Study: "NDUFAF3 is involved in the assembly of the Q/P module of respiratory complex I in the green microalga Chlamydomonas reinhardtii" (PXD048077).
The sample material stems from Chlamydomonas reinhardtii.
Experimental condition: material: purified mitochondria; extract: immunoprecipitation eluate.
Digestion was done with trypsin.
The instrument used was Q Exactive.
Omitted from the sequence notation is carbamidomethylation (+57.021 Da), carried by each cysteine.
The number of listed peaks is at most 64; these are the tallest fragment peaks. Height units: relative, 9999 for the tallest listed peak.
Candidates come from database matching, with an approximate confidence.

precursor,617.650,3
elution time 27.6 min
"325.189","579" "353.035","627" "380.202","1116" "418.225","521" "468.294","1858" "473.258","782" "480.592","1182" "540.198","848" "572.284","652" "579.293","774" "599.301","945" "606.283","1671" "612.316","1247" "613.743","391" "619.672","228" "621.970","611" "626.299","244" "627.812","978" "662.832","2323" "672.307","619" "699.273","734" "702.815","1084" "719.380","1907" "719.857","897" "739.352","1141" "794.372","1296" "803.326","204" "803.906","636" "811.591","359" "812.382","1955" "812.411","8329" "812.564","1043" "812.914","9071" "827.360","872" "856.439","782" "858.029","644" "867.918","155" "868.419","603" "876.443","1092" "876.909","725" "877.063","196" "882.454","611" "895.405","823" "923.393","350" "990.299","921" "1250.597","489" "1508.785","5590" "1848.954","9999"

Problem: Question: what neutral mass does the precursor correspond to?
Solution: Result 1849.928 Da; calc: (m/z − 1.00728) × 3.

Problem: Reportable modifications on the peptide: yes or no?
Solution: None.

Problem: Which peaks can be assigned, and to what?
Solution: 468.294 is y4; 662.832 is y12^2+; 719.380 is y13^2+ +I; 1508.785 is y14 +A; 812.411 is y15^2+ +D; 876.443 is y16^2+ +Q; 599.301 is b11^2+; 627.812 is b12^2+ +G; 803.906 is y15-NH3^2+; 867.918 is y16-NH3^2+; 812.914 is y15^2+ isotope

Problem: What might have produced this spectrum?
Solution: VQDAIADAEQRGEHALK, probability 99%

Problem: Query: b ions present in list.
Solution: b11 and b12.